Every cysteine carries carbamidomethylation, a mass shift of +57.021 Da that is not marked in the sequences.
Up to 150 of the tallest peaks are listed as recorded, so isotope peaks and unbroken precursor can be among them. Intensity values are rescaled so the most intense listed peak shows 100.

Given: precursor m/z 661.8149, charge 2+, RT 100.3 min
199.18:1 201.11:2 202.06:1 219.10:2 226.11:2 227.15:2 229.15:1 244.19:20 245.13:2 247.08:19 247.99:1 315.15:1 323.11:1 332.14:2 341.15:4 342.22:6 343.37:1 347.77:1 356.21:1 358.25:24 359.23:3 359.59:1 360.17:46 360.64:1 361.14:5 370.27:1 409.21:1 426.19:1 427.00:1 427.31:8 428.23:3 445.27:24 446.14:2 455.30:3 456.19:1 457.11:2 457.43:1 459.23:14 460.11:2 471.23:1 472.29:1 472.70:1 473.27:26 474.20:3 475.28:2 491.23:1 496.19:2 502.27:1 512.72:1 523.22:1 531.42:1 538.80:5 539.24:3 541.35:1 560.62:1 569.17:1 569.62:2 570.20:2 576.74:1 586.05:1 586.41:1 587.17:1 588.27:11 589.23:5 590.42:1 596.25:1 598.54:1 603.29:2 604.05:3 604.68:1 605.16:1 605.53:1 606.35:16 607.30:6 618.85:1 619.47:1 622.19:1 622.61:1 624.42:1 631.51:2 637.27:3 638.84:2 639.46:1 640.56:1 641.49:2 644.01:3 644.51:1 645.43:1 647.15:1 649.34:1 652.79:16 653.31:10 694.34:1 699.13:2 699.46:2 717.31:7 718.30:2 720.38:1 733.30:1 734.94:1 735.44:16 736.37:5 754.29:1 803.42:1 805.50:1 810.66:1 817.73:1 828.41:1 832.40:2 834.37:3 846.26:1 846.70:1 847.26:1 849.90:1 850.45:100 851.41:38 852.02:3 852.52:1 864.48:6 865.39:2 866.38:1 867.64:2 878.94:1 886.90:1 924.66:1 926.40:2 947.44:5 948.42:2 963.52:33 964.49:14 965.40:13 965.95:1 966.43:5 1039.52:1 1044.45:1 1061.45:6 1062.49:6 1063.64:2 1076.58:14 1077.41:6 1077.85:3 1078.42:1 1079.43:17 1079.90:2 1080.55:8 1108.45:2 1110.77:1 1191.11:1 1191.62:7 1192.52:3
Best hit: MDLIDEFTNPK
Match probability: 99%
Elemental formula: C58H91N13O20S
Calculated mass: 1321.6224 Da
Explained intensity: 74%
Bonds covered: 9 of 10
Protein: phenylalanine--tRNA ligase (AB1Y20_018735, A0AB34JSA5)
Species: Prymnesium parvum
Measured neutral mass: 1321.615 Da
Annotation: 219.10 a2 | 226.11 y2-H2O | 244.19 y2 | 247.08 b2 | 341.15 y3-NH3 | 342.22 b3-H2O | 358.25 y3 | 359.23 y3 iso1 | 360.17 b3 | 445.27 a4 | 455.30 b4-H2O | 456.19 b4-H2O iso1 | 459.23 y4 | 460.11 y4 iso1 | 473.27 b4 | 474.20 b4 iso1 | 538.80 y9++ | 588.27 b5 | 606.35 y5 | 607.30 y5 iso1 | 652.79 parent-H2O++ | 717.31 b6 | 718.30 b6 iso1 | 735.44 y6 | 736.37 y6 iso1 | 850.45 y7 | 851.41 y7 iso1 | 864.48 b7 | 865.39 b7 iso1 | 947.44 b8-H2O | 948.42 b8-H2O iso1 | 963.52 y8 | 964.49 y8 iso1 | 1061.45 b9-H2O | 1062.49 b9-NH3 | 1063.64 b9-NH3 iso1 | 1076.58 y9 | 1077.41 y9 iso1 | 1079.43 b9 | 1191.62 y10 | 1192.52 y10 iso1

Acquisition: Source species: Prymnesium parvum. The sample: strain: 12B1; material: lyophilized cell pellet; extract: tryptic peptides (urea/SDS lysate). The protease here was trypsin. These are CID spectra acquired on Orbitrap Fusion. Fragment tolerance: 0.5 m/z.